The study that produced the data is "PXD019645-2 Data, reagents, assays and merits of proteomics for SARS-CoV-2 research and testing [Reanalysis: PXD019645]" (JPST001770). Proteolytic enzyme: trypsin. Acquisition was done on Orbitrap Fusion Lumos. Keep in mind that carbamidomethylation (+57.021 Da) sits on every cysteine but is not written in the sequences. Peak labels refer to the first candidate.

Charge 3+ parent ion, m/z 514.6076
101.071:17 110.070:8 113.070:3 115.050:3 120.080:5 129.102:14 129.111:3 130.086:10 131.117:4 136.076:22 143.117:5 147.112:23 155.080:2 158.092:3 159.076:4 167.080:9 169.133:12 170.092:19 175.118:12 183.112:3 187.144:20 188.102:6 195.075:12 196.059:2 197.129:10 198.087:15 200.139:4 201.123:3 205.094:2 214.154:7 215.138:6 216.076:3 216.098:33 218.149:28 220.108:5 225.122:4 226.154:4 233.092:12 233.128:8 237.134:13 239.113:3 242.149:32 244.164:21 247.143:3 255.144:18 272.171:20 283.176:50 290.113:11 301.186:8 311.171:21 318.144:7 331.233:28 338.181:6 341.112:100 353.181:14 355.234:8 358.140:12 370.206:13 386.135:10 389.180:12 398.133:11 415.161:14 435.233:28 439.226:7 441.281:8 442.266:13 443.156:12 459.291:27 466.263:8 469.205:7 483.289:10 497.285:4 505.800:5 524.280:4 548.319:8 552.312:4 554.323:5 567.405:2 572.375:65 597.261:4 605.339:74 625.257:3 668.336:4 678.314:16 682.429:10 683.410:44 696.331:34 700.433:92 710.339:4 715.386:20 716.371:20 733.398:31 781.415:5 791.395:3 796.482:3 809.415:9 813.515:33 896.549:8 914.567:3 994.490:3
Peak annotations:
m/z 175.12: y(1)
m/z 272.17: y(2)
m/z 435.23: y(3)
m/z 548.32: y(4)
m/z 605.34: y(5)
m/z 733.40: y(6)
m/z 237.13: b(2)
m/z 338.18: b(3)
m/z 524.28: b(5)
m/z 696.33: b(7)
m/z 809.42: b(8)
m/z 994.49: b(10)
m/z 158.09: y(1)-NH3
m/z 255.14: y(2)-NH3
m/z 716.37: y(6)-NH3
m/z 678.31: b(7)-H2O
m/z 791.40: b(8)-H2O
m/z 668.34: a(7)
m/z 781.42: a(8)
m/z 101.07: immonium Q
m/z 110.07: immonium H
m/z 136.08: immonium Y
Best candidate: VHTSVDGLQGIYPR
Probability: 0.99
Alternative assignments: nothing close
PTMs: none | Molecular formula: C68H108N20O21 | Monoisotopic mass: 1540.7998 Da | Precursor error: +0.8 ppm | Intensity explained: 25% | Bond coverage: 10 of 13